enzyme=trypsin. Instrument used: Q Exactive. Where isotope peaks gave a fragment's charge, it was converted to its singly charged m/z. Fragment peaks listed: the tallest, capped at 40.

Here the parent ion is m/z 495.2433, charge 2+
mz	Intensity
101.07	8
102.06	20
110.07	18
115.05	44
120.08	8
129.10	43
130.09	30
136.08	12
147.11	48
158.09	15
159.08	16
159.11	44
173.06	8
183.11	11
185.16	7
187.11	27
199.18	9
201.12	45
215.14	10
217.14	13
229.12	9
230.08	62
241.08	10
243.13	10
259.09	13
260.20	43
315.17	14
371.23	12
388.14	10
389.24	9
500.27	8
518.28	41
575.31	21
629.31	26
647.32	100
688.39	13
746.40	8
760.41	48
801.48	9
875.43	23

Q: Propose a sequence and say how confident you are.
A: GGDLEEELK
P(correct): 99%

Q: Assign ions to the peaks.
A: 102.06 immonium E, 115.05 b2, 129.10 y1-H2O, 130.09 y1-NH3, 147.11 y1, 173.06 internal GD, 201.12 internal DL-CO, 215.14 internal LE-CO, 229.12 internal DL, 230.08 b3, 241.08 internal EE-H2O, 243.13 internal LE, 259.09 internal EE, 260.20 y2, 371.23 y3-H2O, 388.14 internal EEE, 389.24 y3, 500.27 y4-H2O, 518.28 y4, 629.31 y5-H2O, 647.32 y5, 760.41 y6, 875.43 y7

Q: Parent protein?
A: Tropomyosin 4b isoform X2 (tpm4b, A0AC58GFD8), residues 190 to 198.

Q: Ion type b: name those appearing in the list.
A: b2 and b3.

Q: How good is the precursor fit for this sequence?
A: Against the calculated m/z of 495.2429, the error is +0.7 ppm.